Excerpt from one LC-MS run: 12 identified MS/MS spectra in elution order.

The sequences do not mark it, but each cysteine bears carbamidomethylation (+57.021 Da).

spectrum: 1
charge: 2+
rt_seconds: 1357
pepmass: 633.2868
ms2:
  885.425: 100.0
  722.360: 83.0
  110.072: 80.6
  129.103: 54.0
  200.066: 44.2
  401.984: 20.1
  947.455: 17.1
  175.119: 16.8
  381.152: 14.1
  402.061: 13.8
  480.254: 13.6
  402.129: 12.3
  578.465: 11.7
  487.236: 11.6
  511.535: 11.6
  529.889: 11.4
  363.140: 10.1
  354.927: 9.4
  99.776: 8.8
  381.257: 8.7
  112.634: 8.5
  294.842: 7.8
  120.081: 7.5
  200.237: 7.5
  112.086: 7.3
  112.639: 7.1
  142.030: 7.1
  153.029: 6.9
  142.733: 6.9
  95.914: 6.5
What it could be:
#1 NEHYNQASFR (prob. 90%)
Bond coverage: 4 of 9; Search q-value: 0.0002
Matched peaks:
imm(H): 110.072
imm(R-NH3): 112.086
imm(F): 120.081
y(1): 175.119
b(3)-H2O: 363.140
b(3): 381.152
y(4): 480.254
y(6): 722.360
y(7): 885.425

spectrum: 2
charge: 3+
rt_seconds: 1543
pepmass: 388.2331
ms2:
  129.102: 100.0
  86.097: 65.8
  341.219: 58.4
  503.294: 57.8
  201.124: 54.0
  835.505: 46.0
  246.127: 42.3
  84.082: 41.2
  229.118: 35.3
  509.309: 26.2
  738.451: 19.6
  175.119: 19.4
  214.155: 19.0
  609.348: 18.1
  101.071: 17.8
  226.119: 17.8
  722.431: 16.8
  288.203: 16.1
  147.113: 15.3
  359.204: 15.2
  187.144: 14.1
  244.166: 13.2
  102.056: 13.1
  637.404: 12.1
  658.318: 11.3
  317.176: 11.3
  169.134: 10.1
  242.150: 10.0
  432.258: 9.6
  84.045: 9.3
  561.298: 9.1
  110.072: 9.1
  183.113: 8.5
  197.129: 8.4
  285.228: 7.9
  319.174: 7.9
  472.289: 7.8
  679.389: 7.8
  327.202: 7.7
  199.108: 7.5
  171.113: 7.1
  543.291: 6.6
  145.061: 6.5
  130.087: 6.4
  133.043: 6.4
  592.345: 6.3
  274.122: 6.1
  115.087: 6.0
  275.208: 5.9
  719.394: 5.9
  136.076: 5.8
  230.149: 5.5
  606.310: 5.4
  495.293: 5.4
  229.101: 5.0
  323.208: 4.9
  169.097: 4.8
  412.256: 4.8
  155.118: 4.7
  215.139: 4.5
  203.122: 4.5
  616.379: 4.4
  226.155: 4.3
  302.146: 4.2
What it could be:
#1 VEVPTKPAPPK (prob. 99%)
Bond coverage: 9 of 10; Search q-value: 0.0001
Matched peaks:
imm(E-H2O): 84.045
imm(K-NH3): 84.082
imm(E): 102.056
y(1)-H2O: 129.102
y(1)-NH3: 130.087
y(1): 147.113
y(3) 2+: 171.113
a(2): 201.124
y(2)-H2O: 226.155
b(2): 229.118
y(2): 244.166
y(3)-H2O: 323.208
internal PTK: 327.202
y(3): 341.219
y(4): 412.256
internal PTKPA: 495.293
y(5): 509.309
internal PTKPAP: 592.345
y(6): 637.404
y(7): 738.451
y(8): 835.505

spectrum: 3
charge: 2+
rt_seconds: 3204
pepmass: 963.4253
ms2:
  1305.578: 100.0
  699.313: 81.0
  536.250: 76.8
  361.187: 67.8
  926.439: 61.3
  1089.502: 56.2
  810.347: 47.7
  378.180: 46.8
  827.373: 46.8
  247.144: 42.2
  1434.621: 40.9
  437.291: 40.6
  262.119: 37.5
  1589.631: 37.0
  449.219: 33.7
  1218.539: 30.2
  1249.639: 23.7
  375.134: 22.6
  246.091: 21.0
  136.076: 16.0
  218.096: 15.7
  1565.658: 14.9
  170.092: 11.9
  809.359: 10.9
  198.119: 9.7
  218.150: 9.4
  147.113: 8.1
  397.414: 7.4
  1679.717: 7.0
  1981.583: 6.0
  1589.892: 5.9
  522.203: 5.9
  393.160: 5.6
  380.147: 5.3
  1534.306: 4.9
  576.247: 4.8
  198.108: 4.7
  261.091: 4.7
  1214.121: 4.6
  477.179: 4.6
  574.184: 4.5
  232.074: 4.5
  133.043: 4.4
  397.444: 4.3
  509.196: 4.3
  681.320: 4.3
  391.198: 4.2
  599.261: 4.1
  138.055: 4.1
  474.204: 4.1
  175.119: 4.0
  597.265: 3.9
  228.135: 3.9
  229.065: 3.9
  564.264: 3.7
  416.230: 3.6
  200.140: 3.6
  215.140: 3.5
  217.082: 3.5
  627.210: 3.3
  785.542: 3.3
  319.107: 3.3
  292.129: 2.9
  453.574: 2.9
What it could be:
#1 VFNMESEYVQYSACAK (prob. 99%)
Bond coverage: 14 of 15; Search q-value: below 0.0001; Protein: Putative macroglobulin/complement (A0A3Q0KJ08); Organism: Schistosoma mansoni
Matched peaks:
imm(C(cam)): 133.043
imm(Y): 136.076
y(1): 147.113
y(2)-H2O: 200.140
internal ES: 217.082
internal NM-CO: 218.096
y(2): 218.150
internal VQ: 228.135
internal AC: 232.074
internal NM: 246.091
b(2): 247.144
internal ME: 261.091
internal FN: 262.119
internal QY: 292.129
internal SAC: 319.107
b(3): 361.187
internal NME: 375.134
y(3): 378.180
internal SEY: 380.147
internal YVQ: 391.198
internal FNM: 393.160
y(4): 449.219
internal FNME: 522.203
y(5): 536.250
y(6): 699.313
y(7)-H2O: 809.359
y(7)-NH3: 810.347
y(7): 827.373
y(8): 926.439
y(9): 1089.502
y(10): 1218.539
y(11): 1305.578
y(12): 1434.621
y(13): 1565.658
y(14): 1679.717

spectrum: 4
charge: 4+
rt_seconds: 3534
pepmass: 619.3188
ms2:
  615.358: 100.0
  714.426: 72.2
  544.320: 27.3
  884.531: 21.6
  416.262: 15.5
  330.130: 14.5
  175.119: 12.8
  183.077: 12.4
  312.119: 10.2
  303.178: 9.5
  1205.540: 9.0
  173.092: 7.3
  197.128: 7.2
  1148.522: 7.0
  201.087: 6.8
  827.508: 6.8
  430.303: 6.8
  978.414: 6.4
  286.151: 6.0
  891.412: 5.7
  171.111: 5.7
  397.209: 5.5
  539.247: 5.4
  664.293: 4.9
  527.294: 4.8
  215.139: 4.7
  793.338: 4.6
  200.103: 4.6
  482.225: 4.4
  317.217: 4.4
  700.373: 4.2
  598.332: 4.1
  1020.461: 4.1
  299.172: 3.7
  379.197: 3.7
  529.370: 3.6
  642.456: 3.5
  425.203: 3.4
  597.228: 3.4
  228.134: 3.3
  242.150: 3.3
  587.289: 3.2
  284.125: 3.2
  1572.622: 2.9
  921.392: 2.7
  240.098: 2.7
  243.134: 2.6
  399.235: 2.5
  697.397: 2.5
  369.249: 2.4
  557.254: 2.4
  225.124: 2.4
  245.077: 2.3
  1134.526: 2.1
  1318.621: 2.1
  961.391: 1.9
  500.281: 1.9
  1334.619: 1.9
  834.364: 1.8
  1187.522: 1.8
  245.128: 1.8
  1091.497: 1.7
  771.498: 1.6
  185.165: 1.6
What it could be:
#1 EAEIGGLSGKFEDEQGLVAQLQR (prob. 99%)
Bond coverage: 11 of 22; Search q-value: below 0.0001
Matched peaks:
internal IG: 171.111
a(2): 173.092
y(1): 175.119
b(2)-H2O: 183.077
internal AQ: 200.103
b(2): 201.087
internal EI-CO: 215.139
internal EI-H2O: 225.124
internal IGG: 228.134
internal QL: 242.150
internal EI: 243.134
internal ED: 245.077
y(2)-NH3: 286.151
internal QGL: 299.172
y(2): 303.178
b(3)-H2O: 312.119
b(3): 330.130
y(3)-NH3: 399.235
y(3): 416.262
b(4)-H2O: 425.203
b(5)-H2O: 482.225
y(4)-NH3: 527.294
b(6)-H2O: 539.247
y(4): 544.320
b(6): 557.254
y(5)-NH3: 598.332
y(5): 615.358
y(6)-NH3: 697.397
y(6): 714.426
y(7): 827.508
y(8): 884.531

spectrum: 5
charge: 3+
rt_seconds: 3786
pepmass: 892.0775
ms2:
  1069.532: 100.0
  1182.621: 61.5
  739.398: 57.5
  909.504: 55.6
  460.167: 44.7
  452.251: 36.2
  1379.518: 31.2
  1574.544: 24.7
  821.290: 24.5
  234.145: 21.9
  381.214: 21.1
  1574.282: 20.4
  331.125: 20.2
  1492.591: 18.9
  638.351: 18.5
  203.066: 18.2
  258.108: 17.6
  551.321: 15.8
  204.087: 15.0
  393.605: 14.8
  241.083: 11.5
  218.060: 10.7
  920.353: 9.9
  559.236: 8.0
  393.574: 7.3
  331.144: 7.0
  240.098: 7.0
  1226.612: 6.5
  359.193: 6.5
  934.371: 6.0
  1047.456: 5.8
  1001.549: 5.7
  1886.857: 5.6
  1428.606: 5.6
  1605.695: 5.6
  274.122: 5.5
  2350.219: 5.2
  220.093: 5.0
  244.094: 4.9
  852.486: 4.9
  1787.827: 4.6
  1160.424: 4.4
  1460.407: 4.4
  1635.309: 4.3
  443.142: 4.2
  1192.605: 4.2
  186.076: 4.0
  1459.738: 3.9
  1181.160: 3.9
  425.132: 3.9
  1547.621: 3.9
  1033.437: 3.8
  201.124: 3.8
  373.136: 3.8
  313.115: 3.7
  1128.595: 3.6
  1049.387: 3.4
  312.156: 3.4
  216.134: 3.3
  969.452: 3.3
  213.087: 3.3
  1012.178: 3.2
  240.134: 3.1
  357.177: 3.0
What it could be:
#1 SDQEVGM(ox)YSHDNIICGITSVAFSK (prob. 99%)
Bond coverage: 15 of 23; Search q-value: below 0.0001; Protein: Guanine nucleotide-binding protein subunit beta (G4VA12); Organism: Schistosoma mansoni
Matched peaks:
b(2): 203.066
y(2)-H2O: 216.134
internal CG: 218.060
y(2): 234.145
internal QE-H2O: 240.098
internal DQ: 244.094
internal QE: 258.108
internal IC: 274.122
b(3)-H2O: 313.115
b(3): 331.125
internal ICG: 331.144
internal QEV: 357.177
internal GITS: 359.193
internal DQE: 373.136
y(3): 381.214
b(4)-NH3: 443.142
y(4): 452.251
b(4): 460.167
y(5): 551.321
b(5): 559.236
y(6): 638.351
y(7): 739.398
y(8): 852.486
y(9): 909.504
y(10): 1069.532
y(11): 1182.621
b(12): 1379.518
b(13)-CH4SO: 1428.606
b(13): 1492.591
b(14): 1605.695

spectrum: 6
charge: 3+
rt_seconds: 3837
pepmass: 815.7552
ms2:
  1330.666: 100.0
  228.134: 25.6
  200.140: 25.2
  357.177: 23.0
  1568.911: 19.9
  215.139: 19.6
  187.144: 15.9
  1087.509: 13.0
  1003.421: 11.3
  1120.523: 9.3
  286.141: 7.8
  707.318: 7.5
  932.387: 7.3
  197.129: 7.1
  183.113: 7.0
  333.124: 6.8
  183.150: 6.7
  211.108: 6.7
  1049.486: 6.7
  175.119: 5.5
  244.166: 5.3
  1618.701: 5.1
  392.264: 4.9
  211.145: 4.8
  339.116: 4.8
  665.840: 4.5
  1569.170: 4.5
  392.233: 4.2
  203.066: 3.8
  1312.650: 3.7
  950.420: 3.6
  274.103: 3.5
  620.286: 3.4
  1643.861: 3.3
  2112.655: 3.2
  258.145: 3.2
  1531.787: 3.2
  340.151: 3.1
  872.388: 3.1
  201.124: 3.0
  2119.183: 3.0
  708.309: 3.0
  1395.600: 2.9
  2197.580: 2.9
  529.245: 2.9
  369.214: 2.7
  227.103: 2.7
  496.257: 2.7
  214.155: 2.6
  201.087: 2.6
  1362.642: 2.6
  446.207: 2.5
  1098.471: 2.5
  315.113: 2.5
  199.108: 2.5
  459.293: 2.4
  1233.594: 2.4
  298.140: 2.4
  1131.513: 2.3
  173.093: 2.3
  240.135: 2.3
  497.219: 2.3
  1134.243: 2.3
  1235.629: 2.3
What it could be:
#1 NLEICTALTVPIASLDCDSKPK (prob. 90%)
Bond coverage: 9 of 21; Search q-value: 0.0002; Protein: Homeobox protein six-related (A0A3Q0KVJ6); Organism: Schistosoma mansoni
Matched peaks:
internal TA: 173.093
internal TV-H2O: 183.113
internal PI-CO: 183.150
internal LT-CO: 187.144
internal VP: 197.129
a(2): 200.140
internal TV: 201.124
internal DS: 203.066
b(2)-NH3: 211.108
internal PI: 211.145
internal LT: 215.139
b(2): 228.134
y(2): 244.166
internal CTA-H2O: 315.113
internal CTA: 333.124
b(3)-NH3: 340.151
b(3): 357.177
internal PIAS: 369.214
internal ICTA: 446.207
y(4): 459.293
y(12) 2+: 665.840
y(9): 1049.486
y(10): 1120.523
y(11): 1233.594
y(12)-H2O: 1312.650
y(12): 1330.666
y(15): 1643.861

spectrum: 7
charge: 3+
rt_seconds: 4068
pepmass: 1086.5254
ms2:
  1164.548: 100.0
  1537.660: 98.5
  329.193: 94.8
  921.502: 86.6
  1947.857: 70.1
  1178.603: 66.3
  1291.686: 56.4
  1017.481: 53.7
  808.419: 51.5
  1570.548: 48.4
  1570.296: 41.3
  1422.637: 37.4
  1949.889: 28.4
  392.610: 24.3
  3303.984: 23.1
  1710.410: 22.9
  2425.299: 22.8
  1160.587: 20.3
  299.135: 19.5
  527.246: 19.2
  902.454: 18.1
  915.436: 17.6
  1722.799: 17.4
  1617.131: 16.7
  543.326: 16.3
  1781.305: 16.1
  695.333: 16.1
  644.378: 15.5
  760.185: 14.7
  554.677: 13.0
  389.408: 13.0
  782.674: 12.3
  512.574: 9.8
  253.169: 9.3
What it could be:
#1 IVEHTDLLTSSLPSNLDEEFDEETTIGPR (prob. 90%)
Bond coverage: 11 of 28; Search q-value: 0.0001
Matched peaks:
internal PSN: 299.135
y(3): 329.193
internal PSNLD: 527.246
y(5): 543.326
y(6): 644.378
b(6): 695.333
b(7): 808.419
y(8): 902.454
b(8): 921.502
y(9): 1017.481
y(10): 1164.548
b(11)-H2O: 1178.603
b(12)-H2O: 1291.686
y(12): 1422.637
y(13): 1537.660

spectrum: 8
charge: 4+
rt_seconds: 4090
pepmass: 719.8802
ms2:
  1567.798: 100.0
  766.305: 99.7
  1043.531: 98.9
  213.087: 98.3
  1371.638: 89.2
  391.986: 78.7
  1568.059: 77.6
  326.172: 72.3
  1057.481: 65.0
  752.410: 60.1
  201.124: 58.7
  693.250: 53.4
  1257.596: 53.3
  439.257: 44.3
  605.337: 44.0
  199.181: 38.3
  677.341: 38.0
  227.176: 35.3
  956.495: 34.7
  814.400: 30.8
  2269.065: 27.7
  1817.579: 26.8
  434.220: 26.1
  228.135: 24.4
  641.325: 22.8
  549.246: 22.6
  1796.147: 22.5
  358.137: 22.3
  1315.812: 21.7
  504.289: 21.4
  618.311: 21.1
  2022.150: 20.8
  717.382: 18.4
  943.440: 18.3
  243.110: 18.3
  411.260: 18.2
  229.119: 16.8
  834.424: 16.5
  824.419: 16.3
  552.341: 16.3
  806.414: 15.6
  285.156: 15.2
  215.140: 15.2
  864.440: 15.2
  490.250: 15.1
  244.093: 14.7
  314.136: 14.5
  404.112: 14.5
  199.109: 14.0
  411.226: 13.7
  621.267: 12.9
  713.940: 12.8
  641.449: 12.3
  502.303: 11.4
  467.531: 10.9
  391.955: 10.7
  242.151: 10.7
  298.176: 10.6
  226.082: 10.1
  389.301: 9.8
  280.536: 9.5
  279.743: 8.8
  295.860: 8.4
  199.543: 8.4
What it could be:
#1 GLNQDISLPDIILLNSLNEHKDCVR (prob. 90%)
Bond coverage: 10 of 24; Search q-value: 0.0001; Protein: Putative phospholipase A-2-activating protein (A0A3Q0KCV0); Organism: Schistosoma mansoni
Matched peaks:
b(3): 285.156
internal SLP: 298.176
internal LPD: 326.172
internal NQD: 358.137
internal ISLP: 411.260
y(3): 434.220
internal LPDI: 439.257
y(4): 549.246
internal PDIIL: 552.341
b(6): 641.325
y(5): 677.341
y(6): 814.400
b(8)-NH3: 824.419
y(7): 943.440
y(8): 1057.481
y(10): 1257.596
y(11): 1371.638

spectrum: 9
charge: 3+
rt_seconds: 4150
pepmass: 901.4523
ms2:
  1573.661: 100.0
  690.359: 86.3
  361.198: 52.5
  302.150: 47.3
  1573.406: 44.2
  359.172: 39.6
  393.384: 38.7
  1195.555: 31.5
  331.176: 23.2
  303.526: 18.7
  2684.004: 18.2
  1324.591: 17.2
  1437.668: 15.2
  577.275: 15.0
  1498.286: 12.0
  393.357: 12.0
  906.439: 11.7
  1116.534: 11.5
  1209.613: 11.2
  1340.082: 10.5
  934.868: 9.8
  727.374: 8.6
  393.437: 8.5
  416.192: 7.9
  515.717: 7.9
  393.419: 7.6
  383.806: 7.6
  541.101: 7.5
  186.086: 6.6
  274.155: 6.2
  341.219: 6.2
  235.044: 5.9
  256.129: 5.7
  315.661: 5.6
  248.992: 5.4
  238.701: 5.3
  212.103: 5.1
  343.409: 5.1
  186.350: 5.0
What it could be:
#1 GIPGFGPTGLPDRIESTTTDLSEWR (prob. 90%)
Bond coverage: 8 of 24; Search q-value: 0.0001
Matched peaks:
internal GPT: 256.129
internal PGF: 302.150
internal PGFG: 359.172
y(2): 361.198
y(4): 577.275
y(5): 690.359
b(8): 727.374
y(7): 906.439
y(10): 1195.555
y(11): 1324.591
y(12): 1437.668

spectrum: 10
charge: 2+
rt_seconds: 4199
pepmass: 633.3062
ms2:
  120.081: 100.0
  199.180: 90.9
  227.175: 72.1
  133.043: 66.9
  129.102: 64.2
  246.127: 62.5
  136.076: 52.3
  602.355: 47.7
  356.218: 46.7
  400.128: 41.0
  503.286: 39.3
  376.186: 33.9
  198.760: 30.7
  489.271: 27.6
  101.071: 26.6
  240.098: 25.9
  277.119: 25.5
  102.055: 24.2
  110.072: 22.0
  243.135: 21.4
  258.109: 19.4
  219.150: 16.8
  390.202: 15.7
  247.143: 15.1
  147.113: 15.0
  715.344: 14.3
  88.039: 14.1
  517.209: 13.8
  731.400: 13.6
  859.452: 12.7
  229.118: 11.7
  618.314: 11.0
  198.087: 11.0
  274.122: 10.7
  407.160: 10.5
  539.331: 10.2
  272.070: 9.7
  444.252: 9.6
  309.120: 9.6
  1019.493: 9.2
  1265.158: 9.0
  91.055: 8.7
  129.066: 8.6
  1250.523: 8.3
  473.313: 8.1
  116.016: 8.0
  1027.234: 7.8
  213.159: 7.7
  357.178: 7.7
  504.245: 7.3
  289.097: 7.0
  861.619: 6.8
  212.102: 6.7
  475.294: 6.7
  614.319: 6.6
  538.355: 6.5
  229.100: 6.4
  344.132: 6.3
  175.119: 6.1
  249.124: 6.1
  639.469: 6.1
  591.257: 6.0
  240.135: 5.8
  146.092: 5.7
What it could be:
#1 LLEFVEQCID (prob. 99%)
Bond coverage: 7 of 9; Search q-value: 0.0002
Matched peaks:
imm(D): 88.039
imm(Q): 101.071
imm(E): 102.055
imm(F): 120.081
imm(C(cam)): 133.043
a(2): 199.180
b(2): 227.175
y(2)-H2O: 229.118
b(3): 356.218
internal VEQ: 357.178
internal EFV: 376.186
internal LEF: 390.202
y(3): 407.160
a(4): 475.294
internal LEFV: 489.271
b(4): 503.286
internal FVEQ: 504.245
y(4)-H2O: 517.209
b(5): 602.355
b(6): 731.400
b(7): 859.452
b(8): 1019.493

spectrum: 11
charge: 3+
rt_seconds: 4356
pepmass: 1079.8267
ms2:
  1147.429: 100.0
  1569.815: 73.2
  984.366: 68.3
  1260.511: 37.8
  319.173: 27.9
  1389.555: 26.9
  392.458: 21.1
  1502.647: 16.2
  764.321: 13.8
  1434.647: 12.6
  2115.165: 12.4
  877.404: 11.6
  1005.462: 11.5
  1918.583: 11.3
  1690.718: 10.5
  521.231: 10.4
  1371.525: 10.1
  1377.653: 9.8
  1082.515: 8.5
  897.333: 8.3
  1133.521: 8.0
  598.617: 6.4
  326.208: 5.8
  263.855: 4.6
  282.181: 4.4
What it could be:
#1 KGDGNYEIQQMLGITSLEIYSCSESDSGR (prob. 99%)
Bond coverage: 14 of 28; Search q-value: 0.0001
Matched peaks:
y(3): 319.173
y(5): 521.231
b(7): 764.321
b(8): 877.404
y(8): 897.333
y(9): 984.366
b(9): 1005.462
b(10): 1133.521
y(10): 1147.429
y(11): 1260.511
b(12): 1377.653
y(12): 1389.555
y(13): 1502.647
y(15): 1690.718

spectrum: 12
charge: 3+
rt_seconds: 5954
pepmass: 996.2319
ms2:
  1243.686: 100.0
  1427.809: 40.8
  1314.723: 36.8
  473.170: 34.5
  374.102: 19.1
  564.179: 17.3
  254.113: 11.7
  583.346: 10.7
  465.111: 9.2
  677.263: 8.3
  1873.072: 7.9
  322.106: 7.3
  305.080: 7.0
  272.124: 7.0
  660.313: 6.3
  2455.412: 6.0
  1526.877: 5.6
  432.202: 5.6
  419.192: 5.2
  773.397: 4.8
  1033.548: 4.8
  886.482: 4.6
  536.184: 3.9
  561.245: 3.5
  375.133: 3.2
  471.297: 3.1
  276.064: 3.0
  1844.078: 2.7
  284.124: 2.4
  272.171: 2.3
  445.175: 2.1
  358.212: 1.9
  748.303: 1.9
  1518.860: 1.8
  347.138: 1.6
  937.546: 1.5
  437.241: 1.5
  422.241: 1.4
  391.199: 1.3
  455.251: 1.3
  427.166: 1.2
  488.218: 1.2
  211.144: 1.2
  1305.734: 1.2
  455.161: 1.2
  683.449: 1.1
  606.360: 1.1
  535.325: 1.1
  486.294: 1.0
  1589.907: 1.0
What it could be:
#1 (ac)-TQFLPPNLLALFAPRDPIPFLPPIEK (prob. 90%)
Bond coverage: 7 of 25; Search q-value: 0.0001
Matched peaks:
b(2)-H2O: 254.113
b(2): 272.124
a(3): 391.199
b(3): 419.192
y(4): 486.294
y(5): 583.346
y(13): 1518.860
y(14): 1589.907
y(22): 2455.412

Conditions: Source organism: Schistosoma mansoni. Peptides were produced with trypsin as the protease.